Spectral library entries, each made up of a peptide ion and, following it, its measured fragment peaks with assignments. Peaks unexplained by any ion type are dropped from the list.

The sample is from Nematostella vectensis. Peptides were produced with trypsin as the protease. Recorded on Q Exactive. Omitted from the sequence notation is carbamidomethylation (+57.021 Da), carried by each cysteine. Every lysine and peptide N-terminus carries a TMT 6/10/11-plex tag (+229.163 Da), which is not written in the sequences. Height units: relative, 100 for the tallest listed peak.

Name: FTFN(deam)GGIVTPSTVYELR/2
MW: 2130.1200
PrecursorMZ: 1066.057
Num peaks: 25
120.079 6 imm(F)
136.074 7 imm(Y)
158.090 7 y1-NH3
175.117 44 y1
230.167 100 cleaved tag
271.173 7 y2-NH3
288.199 41 y2
293.109 4 YE internal
349.239 23 a1
377.234 46 b1
450.285 8 a2
478.280 32 b2
597.352 11 a3
625.346 16 b3
740.372 83 b4
797.392 4 b5
854.413 11 b6
939.501 7 a7
964.498 16 y8
967.496 14 b7
1057.548 8 prec-NH3++
1164.613 6 y10
1167.609 13 b9
1391.735 54 y13
1506.761 11 y14
Est. probability: 0.99

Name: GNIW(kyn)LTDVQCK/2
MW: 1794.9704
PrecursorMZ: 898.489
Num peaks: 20
230.169 100 cleaved tag
287.190 14 b1
373.238 7 a2
376.274 37 y1
401.233 32 b2
486.322 20 a3
514.317 16 b3
536.304 19 y2
664.363 20 y3
704.390 38 b4
763.430 34 y4
817.473 16 b5
878.458 11 y5
979.504 26 y6
1033.549 37 b7
1092.587 16 y7
1132.618 9 b8
1260.670 8 b9
1265.631 9 y8-NH3
1282.661 12 y8
Est. probability: 0.90